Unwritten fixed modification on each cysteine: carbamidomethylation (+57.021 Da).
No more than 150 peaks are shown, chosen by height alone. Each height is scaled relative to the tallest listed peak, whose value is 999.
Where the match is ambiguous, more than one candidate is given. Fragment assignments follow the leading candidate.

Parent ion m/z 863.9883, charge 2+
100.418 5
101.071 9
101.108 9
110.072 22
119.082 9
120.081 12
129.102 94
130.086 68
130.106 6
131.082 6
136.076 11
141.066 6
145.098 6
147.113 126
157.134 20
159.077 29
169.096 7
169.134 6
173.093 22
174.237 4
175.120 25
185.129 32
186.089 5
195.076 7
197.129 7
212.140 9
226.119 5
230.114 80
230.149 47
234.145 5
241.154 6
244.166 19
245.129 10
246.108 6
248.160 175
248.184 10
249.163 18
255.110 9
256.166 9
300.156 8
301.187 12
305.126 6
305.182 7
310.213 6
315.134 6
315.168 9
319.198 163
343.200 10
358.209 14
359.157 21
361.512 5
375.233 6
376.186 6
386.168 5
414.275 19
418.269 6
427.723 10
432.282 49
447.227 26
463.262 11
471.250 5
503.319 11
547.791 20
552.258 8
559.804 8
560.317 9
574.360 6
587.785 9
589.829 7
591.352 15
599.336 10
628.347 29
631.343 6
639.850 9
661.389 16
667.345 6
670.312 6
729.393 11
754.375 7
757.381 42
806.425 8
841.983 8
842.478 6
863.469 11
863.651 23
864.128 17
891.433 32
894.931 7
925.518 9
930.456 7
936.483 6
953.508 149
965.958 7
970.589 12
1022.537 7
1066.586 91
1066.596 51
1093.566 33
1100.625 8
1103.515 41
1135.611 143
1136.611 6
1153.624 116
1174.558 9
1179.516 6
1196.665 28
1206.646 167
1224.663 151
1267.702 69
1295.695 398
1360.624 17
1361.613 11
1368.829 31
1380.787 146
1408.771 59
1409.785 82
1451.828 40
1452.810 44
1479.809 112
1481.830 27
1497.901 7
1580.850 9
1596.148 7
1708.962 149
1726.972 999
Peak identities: y1 +K 147.113; y2 +T 248.160; y3 +A 319.198; y4 +I 432.282; y5 +A 503.319; y6 +A 574.360; y7 +S 661.389; y10 +PVL 970.589; y13 +LRE 1368.829; b2 +TQ 230.114; b3 +E 359.157; b5 +LR 628.347; b6 +E 757.381; b8 +PV 953.508; b9 +L 1066.586; b10 +S 1153.624; b11 +A 1224.663; b12 +A 1295.695; b13 +I 1408.771; b14 +A 1479.809; b15 +T 1580.850; y1-H2O 129.102; y1-NH3 130.086; y2-H2O 230.149; y3-H2O 301.187; y4-H2O 414.275; b8-NH3 936.483; b10-H2O 1135.611; b11-H2O 1206.646; a6 729.393; a11 1196.665; a12 1267.702; a13 1380.787; a14 1451.828; precursor 1726.972; int SA-CO 131.082; int SA-H2O 141.066; int AT-CO 145.098; int AI-CO 157.134; int SA 159.077; int PV-CO 169.134; int AT 173.093; int AI 185.129; int PV 197.129; int AAI 256.166; int PVL 310.213; int LSAA 343.200; immonium Q 101.071; immonium K 101.108; y1-H2O isotope 130.106; y2 isotope 249.163; b10-H2O isotope 1136.611; b13 isotope 1409.785
Hits:
1. TQELREPVLSAAIATK - 0.99
PTMs: none
Elemental formula: C75H131N21O25
Calculated mass: 1725.9625 Da
Precursor mass error: -0.3 ppm
Bonds covered: 12 of 15
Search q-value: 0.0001
Residues whose order the peaks leave open: T1-Q2, L4-R5, P7-V8

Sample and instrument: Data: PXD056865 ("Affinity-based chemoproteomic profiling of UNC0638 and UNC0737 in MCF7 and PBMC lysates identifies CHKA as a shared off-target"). Sample species: Homo sapiens. Recorded for this sample: strain: MCF7; material: whole cell lysate; extract: affinity pull-down on immobilised UNC0965 (biotinylated UNC0638). Digest: trypsin. Acquisition instrument: Q Exactive. Multiply charged fragments may be listed at their singly charged m/z, since the data were charge-deconvoluted.